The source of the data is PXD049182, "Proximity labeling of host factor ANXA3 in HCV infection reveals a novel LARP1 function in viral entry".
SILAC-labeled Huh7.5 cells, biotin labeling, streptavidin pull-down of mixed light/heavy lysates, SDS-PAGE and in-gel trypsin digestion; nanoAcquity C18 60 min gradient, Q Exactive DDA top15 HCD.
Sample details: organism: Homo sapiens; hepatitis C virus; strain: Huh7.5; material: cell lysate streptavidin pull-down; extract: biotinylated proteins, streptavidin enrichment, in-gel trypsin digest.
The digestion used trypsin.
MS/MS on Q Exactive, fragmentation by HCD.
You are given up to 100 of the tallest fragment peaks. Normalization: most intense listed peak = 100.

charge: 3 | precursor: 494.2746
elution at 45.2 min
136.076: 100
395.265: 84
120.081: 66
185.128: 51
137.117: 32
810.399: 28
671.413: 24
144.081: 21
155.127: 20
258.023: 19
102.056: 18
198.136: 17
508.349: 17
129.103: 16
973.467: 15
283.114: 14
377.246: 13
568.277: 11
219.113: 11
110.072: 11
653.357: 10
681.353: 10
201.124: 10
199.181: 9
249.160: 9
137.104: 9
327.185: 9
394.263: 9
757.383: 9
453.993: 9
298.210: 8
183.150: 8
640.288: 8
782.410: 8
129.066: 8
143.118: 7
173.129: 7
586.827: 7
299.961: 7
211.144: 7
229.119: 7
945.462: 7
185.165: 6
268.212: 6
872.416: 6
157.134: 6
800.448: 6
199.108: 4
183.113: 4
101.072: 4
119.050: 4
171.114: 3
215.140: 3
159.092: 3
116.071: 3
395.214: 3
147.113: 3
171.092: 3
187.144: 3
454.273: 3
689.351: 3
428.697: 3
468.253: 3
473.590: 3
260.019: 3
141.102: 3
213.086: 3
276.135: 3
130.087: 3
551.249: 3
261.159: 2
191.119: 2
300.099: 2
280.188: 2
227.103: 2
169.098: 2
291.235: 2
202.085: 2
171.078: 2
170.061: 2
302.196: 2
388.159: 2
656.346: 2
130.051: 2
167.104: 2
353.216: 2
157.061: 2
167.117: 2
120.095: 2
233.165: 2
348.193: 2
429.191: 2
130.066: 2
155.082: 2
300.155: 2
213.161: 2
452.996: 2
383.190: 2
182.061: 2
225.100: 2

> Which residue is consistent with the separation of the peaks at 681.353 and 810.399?
Observed 129.046, residue mass 129.043, matched to glutamate (E).

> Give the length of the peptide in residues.
12 amino acid residues.

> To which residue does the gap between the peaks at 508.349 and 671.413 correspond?
The observed gap, 163.064, agrees with the residue mass of tyrosine (Y), 163.063.

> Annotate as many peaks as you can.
[(185.128, "y1 +R[Label:13C(6)15N(4)]"), (298.210, "y2 +L"), (395.265, "y3 +P"), (198.136, "y3^2"), (508.349, "y4 +I"), (671.413, "y5 +Y"), (800.448, "y6 +E"), (568.277, "b5"), (681.353, "b6 +L"), (810.399, "b7 +E"), (973.467, "b8 +Y"), (167.117, "y1-H2O"), (551.249, "b5-NH3"), (782.410, "a7"), (300.155, "EGL internal"), (102.056, "imm. E"), (136.076, "imm. Y")]

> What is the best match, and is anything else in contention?
TNR[Label:13C(6)15N(4)]EGLEYIPLR[Label:13C(6)15N(4)], probability 0.99

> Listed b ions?
b5, b6, b7 and b8.

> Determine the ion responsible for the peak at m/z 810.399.
Ion b7 is the peak at m/z 810.399: the first 7 residues (TNREGLE), charge 1+.